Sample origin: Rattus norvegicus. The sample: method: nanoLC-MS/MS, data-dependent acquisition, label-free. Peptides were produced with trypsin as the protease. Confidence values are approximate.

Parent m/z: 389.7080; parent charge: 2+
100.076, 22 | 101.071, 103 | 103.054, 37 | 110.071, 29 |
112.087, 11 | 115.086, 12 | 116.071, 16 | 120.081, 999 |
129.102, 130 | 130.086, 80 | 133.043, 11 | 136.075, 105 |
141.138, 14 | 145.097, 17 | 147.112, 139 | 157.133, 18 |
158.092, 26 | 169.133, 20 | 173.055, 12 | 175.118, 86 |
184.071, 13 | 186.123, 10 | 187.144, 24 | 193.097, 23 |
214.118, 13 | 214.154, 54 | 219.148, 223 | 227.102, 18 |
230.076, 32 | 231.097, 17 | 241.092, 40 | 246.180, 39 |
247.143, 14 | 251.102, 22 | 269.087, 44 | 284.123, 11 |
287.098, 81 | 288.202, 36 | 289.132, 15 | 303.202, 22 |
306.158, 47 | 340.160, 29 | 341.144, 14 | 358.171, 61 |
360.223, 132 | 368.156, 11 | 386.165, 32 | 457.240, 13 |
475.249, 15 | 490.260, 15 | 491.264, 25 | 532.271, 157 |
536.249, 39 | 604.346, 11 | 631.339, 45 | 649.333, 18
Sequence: FVGDGGVK, confident, 99%
Mods: none; Molecular formula: C35H55N9O11; Explained intensity: 65%; Precursor neutral mass: 777.401 Da; Stretches of unproven order: none
Peak identities: 120.081 imm. F, 129.102 y1-H2O, 130.086 y1-NH3, 147.112 y1, 173.055 int. GD, 214.118 int. GGV, 219.148 a2, 230.076 int. GDG, 246.180 y2, 247.143 b2, 287.098 int. GDGG, 303.202 y3, 360.223 y4, 457.240 y5-H2O, 475.249 y5, 532.271 y6, 631.339 y7